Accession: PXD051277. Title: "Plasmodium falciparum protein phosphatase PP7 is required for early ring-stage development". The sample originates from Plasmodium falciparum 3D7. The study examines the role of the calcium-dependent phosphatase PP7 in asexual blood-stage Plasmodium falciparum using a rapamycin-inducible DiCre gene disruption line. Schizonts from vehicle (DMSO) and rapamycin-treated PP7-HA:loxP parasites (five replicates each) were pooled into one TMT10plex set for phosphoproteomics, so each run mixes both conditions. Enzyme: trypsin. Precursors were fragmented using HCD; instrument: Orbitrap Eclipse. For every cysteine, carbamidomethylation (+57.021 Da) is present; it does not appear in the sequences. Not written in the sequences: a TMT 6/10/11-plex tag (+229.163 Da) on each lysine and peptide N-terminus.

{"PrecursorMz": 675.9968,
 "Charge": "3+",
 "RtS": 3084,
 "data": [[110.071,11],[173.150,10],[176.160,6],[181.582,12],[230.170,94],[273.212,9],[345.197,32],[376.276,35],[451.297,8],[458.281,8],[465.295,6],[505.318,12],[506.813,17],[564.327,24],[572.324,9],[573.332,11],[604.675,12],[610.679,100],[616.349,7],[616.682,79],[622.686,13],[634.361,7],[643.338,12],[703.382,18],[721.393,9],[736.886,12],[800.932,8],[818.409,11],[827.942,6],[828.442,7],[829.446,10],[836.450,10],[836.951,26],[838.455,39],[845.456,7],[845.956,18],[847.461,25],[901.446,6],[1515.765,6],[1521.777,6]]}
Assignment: DINKT[Phospho]DS[Phospho]EEK [0.99]
Elemental formula: C71[13C]12H141N16[15N]3O34P2 | Calculated mass: 2024.9677 Da | Mass error: +0.4 ppm | Intensity explained: 39% | Backbone bonds with an ion: 7 of 9 | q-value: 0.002 | Neutral mass: 2024.969 Da | Stretches of unproven order: T5-S7
Matched peaks: 230.170 tag ion, 345.197 b1, 376.276 y1, 458.281 b2, 465.295 b4++, 505.318 y2, 506.813 b5-H3PO4++, 564.327 b6-H3PO4++, 572.324 b3, 616.349 y3-H2O, 634.361 y3, 643.338 prec-H3PO4+++, 703.382 y4-H3PO4, 818.409 y5-H3PO4